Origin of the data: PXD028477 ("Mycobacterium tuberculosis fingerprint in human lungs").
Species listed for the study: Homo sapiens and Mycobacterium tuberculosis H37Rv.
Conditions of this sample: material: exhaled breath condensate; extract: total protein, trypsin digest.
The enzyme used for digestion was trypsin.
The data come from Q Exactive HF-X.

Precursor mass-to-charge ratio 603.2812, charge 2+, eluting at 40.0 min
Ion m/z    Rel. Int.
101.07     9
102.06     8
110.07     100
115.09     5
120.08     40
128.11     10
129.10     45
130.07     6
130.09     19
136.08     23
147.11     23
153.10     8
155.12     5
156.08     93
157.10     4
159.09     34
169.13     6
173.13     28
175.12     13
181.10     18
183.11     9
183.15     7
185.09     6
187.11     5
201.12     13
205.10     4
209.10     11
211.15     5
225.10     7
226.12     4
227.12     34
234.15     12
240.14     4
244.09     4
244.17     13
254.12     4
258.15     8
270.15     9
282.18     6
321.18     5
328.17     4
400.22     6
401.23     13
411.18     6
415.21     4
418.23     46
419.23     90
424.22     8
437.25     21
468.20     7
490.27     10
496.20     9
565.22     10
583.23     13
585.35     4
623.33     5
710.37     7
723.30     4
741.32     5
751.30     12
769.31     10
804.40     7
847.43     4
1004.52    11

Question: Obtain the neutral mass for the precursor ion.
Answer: The neutral mass is 1204.548 Da, from (m/z − 1.00728) × 2.

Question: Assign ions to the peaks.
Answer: imm H = 110.07, y1 = 156.08, imm W = 159.09, y2-H2O = 209.10, y2 = 227.12, internal PIA = 282.18, internal WHS = 411.18, y7-H2O 2+ = 415.21, y7 2+ = 424.22, y4 = 437.25, a4 = 468.20, b4 = 496.20, b5-H2O = 565.22, b5 = 583.23, y5 = 623.33, y6 = 710.37, a6 = 741.32, b6-H2O = 751.30, b6 = 769.31, y7 = 847.43

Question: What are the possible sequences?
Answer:
* DGWHSWPIAH (0.99)

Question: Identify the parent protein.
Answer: Hemopexin (HPX, P02790, Homo sapiens), residues 290 to 299.

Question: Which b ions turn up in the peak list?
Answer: b4, b5 and b6.

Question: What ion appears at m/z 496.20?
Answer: That peak, m/z 496.20, is b4: the first 4 residues (DGWH), charge 1+.